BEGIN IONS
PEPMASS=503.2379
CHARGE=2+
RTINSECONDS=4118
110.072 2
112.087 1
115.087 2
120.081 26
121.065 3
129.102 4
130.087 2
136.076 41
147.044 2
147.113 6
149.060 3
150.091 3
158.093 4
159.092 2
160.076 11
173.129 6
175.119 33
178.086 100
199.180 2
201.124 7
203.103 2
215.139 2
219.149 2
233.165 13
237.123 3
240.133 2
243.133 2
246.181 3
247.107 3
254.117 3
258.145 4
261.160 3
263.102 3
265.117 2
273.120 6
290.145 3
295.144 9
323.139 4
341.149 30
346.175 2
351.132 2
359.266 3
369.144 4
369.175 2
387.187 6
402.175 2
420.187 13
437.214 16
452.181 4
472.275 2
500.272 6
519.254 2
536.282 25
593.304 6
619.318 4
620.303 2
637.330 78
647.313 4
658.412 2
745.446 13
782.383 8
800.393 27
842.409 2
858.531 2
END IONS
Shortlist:
- (ac)-YYTVFDR (confident, 99%)
Theoretical neutral mass: 1004.4603 Da | Intensity explained: 76% | Taxon: Homo sapiens | Stretches of unproven order: none
Peaks accounted for:
175.119 → y1
290.145 → y2
437.214 → y3
536.282 → y4
637.330 → y5
800.393 → y6
369.144 → b2
158.093 → y1-NH3
273.120 → y2-NH3
420.187 → y3-NH3
519.254 → y4-NH3
619.318 → y5-H2O
620.303 → y5-NH3
782.383 → y6-H2O
351.132 → b2-H2O
452.181 → b3-H2O
178.086 → a1
341.149 → a2
173.129 → int(TV-CO)
201.124 → int(TV)
237.123 → int(YT-CO)
247.107 → int(YT-H2O)
263.102 → int(FD)
265.117 → int(YT)
112.087 → imm. R-NH3
120.081 → imm. F
136.076 → imm. Y

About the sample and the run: Species: Homo sapiens. The sample: clinical group: histologically normal; time: adult; material: adrenal gland; extract: SDS-PAGE gel protein fractionation; method: gel fractionation, LTQ Orbitrap Elite; fraction: 18. Proteolysis: trypsin. Fragmentation | HCD.